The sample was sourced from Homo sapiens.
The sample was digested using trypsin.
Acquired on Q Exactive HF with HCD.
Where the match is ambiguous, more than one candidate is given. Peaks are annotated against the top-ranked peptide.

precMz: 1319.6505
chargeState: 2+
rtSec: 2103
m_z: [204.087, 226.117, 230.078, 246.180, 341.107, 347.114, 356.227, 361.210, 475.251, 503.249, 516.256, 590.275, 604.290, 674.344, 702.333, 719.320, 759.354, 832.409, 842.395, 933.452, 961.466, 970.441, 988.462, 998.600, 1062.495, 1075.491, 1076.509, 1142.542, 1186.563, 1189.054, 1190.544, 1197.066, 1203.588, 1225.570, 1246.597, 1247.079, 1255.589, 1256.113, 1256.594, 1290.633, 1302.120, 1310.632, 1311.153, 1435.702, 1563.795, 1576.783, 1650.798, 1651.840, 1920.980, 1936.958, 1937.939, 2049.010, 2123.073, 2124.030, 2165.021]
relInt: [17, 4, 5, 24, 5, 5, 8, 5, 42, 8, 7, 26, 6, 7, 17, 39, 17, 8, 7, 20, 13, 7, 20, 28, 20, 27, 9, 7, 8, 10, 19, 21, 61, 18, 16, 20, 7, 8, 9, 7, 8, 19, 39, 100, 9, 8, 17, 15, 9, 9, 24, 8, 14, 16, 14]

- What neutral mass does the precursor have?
  2637.286 Da, from (m/z − 1.00728) × 2.

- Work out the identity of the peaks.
  y2	246.180
y3	361.210
y4	475.251
y5	590.275
y6	719.320
y7	832.409
y8	933.452
y9	1062.495
y10	1225.570
y12	1435.702
y13	1563.795
y14	1650.798
y17	1936.958
y21(2+)	1255.589
b3	356.227
b4	516.256
b5	702.333
b6	759.354
b8	988.462
b9	1075.491
b10	1203.588
b13	1576.783
b17	2049.010
b20(2+)	1197.066
b21(2+)	1246.597
y21-17(2+)	1247.079
b2-17	226.117
b7-18	842.395
b8-18	970.441
b10-17	1186.563
a5	674.344
prec-18(2+)	1310.632
prec-17(2+)	1311.153
internal-DN	230.078
internal-C(cam)W	347.114
internal-PLYE	503.249

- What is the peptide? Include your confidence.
  KNIC(cam)WGTQSKPLYETIEDNDVK (near certain)

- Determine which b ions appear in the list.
  b3, b4, b5, b6, b8, b9, b10, b13, b17, b20 and b21.

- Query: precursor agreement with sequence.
  theoretical_mz=1319.6445; error=+4.5 ppm.